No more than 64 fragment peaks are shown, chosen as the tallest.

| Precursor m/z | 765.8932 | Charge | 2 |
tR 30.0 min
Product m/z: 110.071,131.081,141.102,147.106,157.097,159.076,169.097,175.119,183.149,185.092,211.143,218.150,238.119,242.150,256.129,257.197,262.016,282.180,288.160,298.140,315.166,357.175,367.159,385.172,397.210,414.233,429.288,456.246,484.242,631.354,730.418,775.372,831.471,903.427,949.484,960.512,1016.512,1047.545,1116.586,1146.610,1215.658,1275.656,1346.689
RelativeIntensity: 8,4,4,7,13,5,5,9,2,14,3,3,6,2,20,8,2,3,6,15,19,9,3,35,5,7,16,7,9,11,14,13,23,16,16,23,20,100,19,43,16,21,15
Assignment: SPAEVSETVTNIQR (0.99)
Chemical formula: C63H107N19O25; Calculated mass: 1529.7686 Da; Precursor error: +2.2 ppm; Backbone bonds with an ion: 9 of 13; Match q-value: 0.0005; Neutral mass: 1529.772 Da; Specificity: one end was not made by the enzyme
Matched peaks: int PA-28 141.102, a2 157.097, int PA 169.097, y1 175.119, b2 185.092, b3-18 238.119, int IQ 242.150, b3 256.129, int PAE 298.140, int VTN 315.166, a4 357.175, b4-18 367.159, b4 385.172, int PAEV 397.210, a5 456.246, b5 484.242, y5 631.354, y6 730.418, y7 831.471, y8 960.512, y9 1047.545, y10 1146.610, y11 1275.656, y12 1346.689

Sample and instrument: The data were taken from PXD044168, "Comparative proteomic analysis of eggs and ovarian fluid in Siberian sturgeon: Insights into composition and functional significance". The sample is from Acipenser baerii. For digestion, trypsin was used. Source instrument: Orbitrap Exploris 480.